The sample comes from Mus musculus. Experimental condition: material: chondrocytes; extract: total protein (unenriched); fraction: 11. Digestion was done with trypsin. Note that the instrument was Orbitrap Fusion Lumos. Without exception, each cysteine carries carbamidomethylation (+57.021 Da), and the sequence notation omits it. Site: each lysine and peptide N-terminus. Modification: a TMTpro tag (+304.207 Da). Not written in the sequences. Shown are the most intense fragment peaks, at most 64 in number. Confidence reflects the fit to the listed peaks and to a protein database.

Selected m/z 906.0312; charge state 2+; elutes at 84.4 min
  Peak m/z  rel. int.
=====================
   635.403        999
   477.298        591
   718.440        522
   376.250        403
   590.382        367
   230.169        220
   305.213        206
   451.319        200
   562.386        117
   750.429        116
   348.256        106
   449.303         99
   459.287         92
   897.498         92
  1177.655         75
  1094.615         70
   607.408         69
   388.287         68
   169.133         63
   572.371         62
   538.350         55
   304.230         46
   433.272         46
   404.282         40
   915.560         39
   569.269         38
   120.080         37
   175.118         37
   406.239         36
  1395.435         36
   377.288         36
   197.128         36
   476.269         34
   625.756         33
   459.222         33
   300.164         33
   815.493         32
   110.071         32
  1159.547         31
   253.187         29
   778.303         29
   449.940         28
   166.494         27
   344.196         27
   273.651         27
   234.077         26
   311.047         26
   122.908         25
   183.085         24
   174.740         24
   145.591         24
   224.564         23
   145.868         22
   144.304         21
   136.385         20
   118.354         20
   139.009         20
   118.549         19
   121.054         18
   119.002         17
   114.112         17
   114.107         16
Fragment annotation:
  451.319 y1
  538.350 y2
  635.403 y3
  750.429 y4
  897.498 y5
  376.250 b1
  477.298 b2
  590.382 b3
  718.440 b4
  815.493 b5
  459.287 b2-H2O
  572.371 b3-H2O
  348.256 a1
  449.303 a2
  562.386 a3
  169.133 int. PV-CO
  197.128 int. PV
  344.196 int. PVF
  459.222 int. PVFD
  120.080 imm(F)
  305.213 intact tag
Candidate peptides:
1) ATIQPVFDPSK (99%)
Modified residues: only the fixed ones
Precursor error: -0.4 ppm
Residues whose order the peaks leave open: none